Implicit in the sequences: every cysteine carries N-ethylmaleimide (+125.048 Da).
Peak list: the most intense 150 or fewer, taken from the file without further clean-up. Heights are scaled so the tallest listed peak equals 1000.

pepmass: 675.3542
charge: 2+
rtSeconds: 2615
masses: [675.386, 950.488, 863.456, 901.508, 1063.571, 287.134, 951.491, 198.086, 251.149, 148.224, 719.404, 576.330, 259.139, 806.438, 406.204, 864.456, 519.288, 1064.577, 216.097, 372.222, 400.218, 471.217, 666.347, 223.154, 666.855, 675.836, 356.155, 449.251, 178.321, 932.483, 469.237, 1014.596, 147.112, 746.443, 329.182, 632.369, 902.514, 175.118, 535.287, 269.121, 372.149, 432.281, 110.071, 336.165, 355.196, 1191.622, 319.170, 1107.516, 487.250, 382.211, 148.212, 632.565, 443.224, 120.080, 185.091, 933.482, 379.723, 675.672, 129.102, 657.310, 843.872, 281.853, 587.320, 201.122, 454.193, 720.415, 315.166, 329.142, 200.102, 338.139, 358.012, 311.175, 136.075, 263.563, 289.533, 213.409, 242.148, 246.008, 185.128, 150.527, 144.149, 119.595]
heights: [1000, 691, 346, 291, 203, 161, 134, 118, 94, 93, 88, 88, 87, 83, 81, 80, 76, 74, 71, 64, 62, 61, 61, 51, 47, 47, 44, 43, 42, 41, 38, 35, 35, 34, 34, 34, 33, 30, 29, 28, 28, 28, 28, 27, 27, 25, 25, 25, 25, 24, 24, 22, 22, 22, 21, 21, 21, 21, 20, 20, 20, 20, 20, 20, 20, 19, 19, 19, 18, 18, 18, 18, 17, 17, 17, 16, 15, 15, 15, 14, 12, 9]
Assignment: ASGALSGSSIISSGR
Match probability: 0.99
Modified residues: none
Formula: C54H96N18O22
Calculated mass: 1348.6947 Da
Precursor error: -0.6 ppm
Bond coverage: 12 of 14
Precursor neutral mass: 1348.694 Da
Peak labels: 950.488 [y10] | 863.456 [y9] | 1063.571 [y11] | 287.134 [b4] | 951.491 [y10 13C] | 198.086 [b3-18] | 719.404 [y7] | 259.139 [a4] | 806.438 [y8] | 406.204 [y4] | 864.456 [y9 13C] | 519.288 [y5] | 1064.577 [y11 13C] | 216.097 [b3] | 372.222 [a5] | 400.218 [b5] | 666.347 [prec-18^2] | 666.855 [prec-18^2 13C] | 932.483 [y10-18] | 469.237 [b6-18] | 329.182 [int SGAL] | 632.369 [y6] | 175.118 [y1] | 269.121 [b4-18] | 1191.622 [y13] | 319.170 [y3] | 487.250 [b6] | 382.211 [b5-18] | 933.482 [y10-18 13C] | 201.122 [int LS] | 242.148 [int GAL] | 185.128 [int AL]

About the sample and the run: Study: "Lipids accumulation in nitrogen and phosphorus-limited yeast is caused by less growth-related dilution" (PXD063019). Organisms in this study: Yarrowia lipolytica and Rhodotorula toruloides. Recorded for this sample: strain: IFO0880; material: cells; method: label-free data-dependent acquisition, Orbitrap Fusion Lumos. The peptides come from proteins digested with trypsin. Fragmentation by HCD.